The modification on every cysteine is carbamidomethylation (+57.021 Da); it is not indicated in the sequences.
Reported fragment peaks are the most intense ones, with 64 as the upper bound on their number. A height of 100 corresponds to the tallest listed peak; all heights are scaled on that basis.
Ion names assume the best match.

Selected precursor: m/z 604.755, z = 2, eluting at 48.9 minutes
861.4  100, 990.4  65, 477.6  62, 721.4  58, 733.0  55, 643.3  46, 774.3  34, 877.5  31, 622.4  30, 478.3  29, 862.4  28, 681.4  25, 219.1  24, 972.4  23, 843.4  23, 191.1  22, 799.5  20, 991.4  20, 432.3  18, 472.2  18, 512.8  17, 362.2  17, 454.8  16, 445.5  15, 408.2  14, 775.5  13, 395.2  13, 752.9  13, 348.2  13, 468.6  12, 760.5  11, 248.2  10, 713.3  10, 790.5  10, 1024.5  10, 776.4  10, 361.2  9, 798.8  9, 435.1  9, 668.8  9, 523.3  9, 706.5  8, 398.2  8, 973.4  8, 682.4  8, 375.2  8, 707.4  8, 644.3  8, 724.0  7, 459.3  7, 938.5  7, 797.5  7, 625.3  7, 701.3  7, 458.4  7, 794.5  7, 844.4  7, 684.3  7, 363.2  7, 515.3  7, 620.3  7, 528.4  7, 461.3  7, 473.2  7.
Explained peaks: a2 at 191.1; b2 at 219.1; y2 at 248.2; b3 at 348.2; y3 at 395.2; b4 at 435.1; y4-H2O at 478.3; y5-H2O at 625.3; y5 at 643.3; y5 isotope at 644.3; b6 at 713.3; y6 at 774.3; y6 isotope at 775.5; y7 at 861.4; y7 isotope at 862.4; y8-H2O at 972.4; y8-H2O isotope at 973.4; y8 at 990.4; y8 isotope at 991.4
Proposed peptide: AFESMM[Oxidation]TM[Oxidation]TK (0.99)
Mods: oxidation on M6 and oxidation on M8
Formula: C49H81N11O18S3
Calculated monoisotopic mass: 1207.4923 Da
Bonds covered: 7 of 9
Protein match: PhnB-like domain-containing protein (Bd1884, Q6MLW9)
Taxon: Bdellovibrio bacteriovorus
Order not fixed by the main ion series: A1-F2, T9-K10

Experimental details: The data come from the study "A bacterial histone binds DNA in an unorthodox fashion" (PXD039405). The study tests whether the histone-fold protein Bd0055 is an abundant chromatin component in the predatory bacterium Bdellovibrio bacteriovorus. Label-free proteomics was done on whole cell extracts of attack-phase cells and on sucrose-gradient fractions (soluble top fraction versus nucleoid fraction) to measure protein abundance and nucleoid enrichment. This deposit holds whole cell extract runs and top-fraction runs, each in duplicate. Sample conditions: organism: Bdellovibrio bacteriovorus; material: cells; extract: sucrose gradient top fraction (soluble cytosolic proteins); method: LTQ Orbitrap Velos, CID, 120 min stepped gradient. Proteins were digested with trypsin. The experiment used CID for fragmentation. Fragment m/z values are accurate only to about 0.5.